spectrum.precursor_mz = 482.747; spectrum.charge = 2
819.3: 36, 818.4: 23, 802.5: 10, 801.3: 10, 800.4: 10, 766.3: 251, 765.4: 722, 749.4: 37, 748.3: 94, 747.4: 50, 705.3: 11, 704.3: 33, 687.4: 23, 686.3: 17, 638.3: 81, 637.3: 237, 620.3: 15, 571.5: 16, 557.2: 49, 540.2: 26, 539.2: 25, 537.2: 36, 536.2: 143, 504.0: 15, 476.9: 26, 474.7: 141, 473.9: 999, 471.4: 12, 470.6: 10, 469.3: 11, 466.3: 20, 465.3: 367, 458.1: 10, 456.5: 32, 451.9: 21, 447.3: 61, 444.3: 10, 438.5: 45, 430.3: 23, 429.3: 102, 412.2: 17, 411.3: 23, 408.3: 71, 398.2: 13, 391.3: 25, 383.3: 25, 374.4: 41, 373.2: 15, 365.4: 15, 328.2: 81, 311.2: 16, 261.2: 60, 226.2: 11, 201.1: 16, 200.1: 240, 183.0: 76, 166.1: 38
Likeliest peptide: AQQTGAFNK
Reliability: confident
Modifications: none | Monoisotopic mass: 963.4774 Da | Share of listed intensity explained: 78% | Bonds covered: 7 of 8 | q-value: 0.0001
Assigned peaks: {"473.9": "prec-H2O++", "765.4": "y7", "766.3": "y7 iso1", "200.1": "b2", "637.3": "y6", "536.2": "y5", "429.3": "b4", "748.3": "y7-NH3", "638.3": "y6 iso1", "328.2": "b3", "183.0": "b2-NH3", "408.3": "y3", "447.3": "y8++", "261.2": "y2", "747.4": "y7-H2O", "557.2": "b6", "749.4": "y7-NH3 iso1", "537.2": "y5 iso1", "704.3": "b7", "540.2": "b6-NH3", "391.3": "y3-NH3", "383.3": "y7++", "539.2": "b6-H2O", "818.4": "b8", "687.4": "b7-NH3", "411.3": "b4-H2O", "430.3": "b4 iso1", "705.3": "b7 iso1"}

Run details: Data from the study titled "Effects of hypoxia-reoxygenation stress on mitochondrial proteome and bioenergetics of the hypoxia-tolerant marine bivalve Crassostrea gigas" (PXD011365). The material is from Magallana gigas. Experimental condition: material: gill mitochondria; extract: phosphoprotein-enriched mitochondrial proteins. The sample was digested using trypsin. Fragments were measured at unit resolution, so match them within 0.5 m/z.